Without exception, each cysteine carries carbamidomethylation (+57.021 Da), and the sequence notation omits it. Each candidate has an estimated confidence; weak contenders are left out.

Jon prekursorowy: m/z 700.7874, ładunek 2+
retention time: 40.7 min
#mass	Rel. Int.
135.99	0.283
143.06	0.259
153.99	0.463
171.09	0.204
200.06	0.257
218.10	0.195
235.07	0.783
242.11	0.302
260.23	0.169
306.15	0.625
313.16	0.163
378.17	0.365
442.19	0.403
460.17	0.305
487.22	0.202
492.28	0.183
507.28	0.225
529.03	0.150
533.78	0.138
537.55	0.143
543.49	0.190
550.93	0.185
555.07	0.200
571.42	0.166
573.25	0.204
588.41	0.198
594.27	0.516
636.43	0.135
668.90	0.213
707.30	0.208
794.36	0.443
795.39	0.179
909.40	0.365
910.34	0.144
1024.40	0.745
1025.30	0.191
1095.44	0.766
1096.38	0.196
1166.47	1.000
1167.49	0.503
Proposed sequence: SM[Oxidation]AADDSLSECAK
Confidence in the match: 99%
Mods: oxidation on M2 | Elemental formula: C53H89N15O25S2 | Theoretical neutral mass: 1399.5595 Da | Precursor mass error: +0.5 ppm | Matched intensity: 63% | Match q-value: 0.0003
Peaks accounted for:
y2-H2O	200.06
y2	218.10
b2	235.07
b3	306.15
y3	378.17
b5	492.28
y4	507.28
y5	594.27
y6	707.30
y7	794.36
y7 13C	795.39
y8	909.40
y8 13C	910.34
y9	1024.40
y9 13C	1025.30
y10	1095.44
y10 13C	1096.38
y11	1166.47
y11 13C	1167.49

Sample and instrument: The material is from Solanum lycopersicum. Recorded for this sample: strain: Micro-Tom; material: fruit plastoglobules. Protein digestion was performed with trypsin. Spectra from Orbitrap Exploris 480. Fragments were measured at unit resolution, so match them within 0.5 m/z.